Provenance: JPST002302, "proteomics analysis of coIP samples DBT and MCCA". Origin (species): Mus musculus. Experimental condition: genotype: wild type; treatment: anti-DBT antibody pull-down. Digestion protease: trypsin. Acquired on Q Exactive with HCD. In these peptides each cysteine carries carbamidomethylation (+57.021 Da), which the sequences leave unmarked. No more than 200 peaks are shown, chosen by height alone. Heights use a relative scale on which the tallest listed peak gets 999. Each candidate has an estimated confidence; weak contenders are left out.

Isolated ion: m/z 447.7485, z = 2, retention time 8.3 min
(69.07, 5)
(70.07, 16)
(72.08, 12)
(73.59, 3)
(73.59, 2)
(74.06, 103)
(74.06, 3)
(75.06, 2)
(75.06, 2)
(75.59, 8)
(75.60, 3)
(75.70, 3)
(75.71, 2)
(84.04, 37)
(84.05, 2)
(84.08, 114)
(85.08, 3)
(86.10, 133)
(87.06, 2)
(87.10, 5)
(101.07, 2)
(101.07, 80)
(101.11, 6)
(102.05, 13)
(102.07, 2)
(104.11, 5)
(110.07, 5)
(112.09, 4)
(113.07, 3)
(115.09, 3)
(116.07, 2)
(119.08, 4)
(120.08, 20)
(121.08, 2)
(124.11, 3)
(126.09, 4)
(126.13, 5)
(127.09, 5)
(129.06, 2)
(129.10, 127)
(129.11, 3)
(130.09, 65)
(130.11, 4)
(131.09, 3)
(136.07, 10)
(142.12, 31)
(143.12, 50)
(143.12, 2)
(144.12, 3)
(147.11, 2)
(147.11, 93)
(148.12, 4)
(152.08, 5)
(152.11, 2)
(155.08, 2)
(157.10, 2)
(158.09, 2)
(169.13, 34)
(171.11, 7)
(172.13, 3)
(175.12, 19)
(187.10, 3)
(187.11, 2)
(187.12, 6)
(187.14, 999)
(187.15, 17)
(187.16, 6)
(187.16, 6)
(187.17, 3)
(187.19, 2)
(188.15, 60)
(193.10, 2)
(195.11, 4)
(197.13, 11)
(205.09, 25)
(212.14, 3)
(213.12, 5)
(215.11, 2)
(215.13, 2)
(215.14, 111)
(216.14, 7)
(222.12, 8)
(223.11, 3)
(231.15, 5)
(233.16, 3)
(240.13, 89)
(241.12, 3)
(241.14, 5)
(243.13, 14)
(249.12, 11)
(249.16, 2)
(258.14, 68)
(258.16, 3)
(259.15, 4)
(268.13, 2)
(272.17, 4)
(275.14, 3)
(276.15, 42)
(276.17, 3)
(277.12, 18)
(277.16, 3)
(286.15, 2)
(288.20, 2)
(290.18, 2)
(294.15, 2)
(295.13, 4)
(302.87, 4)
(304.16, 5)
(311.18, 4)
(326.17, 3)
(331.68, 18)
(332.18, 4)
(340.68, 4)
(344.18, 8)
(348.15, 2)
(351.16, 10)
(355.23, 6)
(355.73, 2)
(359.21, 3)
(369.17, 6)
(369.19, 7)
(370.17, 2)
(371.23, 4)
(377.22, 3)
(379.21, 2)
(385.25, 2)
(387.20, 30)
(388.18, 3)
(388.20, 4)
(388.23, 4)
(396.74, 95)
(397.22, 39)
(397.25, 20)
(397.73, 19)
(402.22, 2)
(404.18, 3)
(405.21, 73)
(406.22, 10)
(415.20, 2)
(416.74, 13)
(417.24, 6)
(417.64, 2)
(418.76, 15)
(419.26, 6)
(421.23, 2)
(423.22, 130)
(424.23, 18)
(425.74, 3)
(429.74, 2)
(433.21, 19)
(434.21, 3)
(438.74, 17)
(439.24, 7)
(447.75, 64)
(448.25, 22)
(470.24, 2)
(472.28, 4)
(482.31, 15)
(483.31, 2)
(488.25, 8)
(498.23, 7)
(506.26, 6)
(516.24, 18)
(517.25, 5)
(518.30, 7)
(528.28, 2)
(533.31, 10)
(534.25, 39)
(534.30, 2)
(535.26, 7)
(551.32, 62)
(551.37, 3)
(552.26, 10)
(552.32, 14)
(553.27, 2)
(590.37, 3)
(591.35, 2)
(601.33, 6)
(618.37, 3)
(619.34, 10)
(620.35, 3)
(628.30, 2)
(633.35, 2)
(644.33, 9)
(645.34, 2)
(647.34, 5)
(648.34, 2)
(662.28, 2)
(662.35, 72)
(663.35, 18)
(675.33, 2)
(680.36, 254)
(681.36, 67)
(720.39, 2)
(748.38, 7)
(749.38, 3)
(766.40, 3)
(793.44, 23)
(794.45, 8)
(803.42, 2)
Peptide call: TIEKFEK
P(correct): 99%
Not ruled out: none
PTMs: none | Calculated monoisotopic mass: 893.4858 Da | Mass error: -3.8 ppm | Matched intensity: 74% | Bond coverage: 6 of 6 | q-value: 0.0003 | Order taken from the database: none
Ion assignments: 74.06 a1 | 75.06 a1+i | 84.04 E-H2O immonium | 84.08 K-NH3 immonium | 85.08 K-NH3 immonium+i | 86.10 L/I immonium | 87.10 L/I immonium+i | 101.11 K immonium | 102.05 E immonium | 120.08 F immonium | 121.08 F immonium+i | 129.10 y1-H2O | 130.09 y1-NH3 | 130.11 y1-H2O+i | 131.09 y1-NH3+i | 147.11 y1 | 148.12 y1+i | 187.14 a2 | 197.13 b2-H2O | 215.14 b2 | 216.14 b2+i | 243.13 IE internal | 249.12 FE-CO internal | 258.14 y2-H2O | 259.15 y2-H2O+i | 276.15 y2 | 276.17 KF internal | 277.12 FE internal | 277.16 y2+i | 326.17 b3-H2O | 331.68 y5-H2O^2 | 332.18 y5-H2O^2+i | 340.68 y5^2 | 344.18 b3 | 371.23 IEK internal | 397.22 y6^2 | 397.73 y6^2+i | 405.21 y3-H2O | 406.22 y3-H2O+i | 423.22 y3 | 424.23 y3+i | 438.74 precursor-H2O^2 | 439.24 precursor-H2O^2+i | 447.75 precursor^2 | 448.25 precursor^2+i | 472.28 b4 | 518.30 IEKF internal | 533.31 y4-H2O | 534.25 EKFE internal | 534.30 y4-NH3 | 535.26 EKFE internal+i | 551.32 y4 | 552.32 y4+i | 591.35 a5 | 601.33 b5-H2O | 619.34 b5 | 620.35 b5+i | 662.35 y5-H2O | 663.35 y5-H2O+i | 680.36 y5 | 681.36 y5+i | 720.39 a6 | 748.38 b6 | 749.38 b6+i | 793.44 y6 | 794.45 y6+i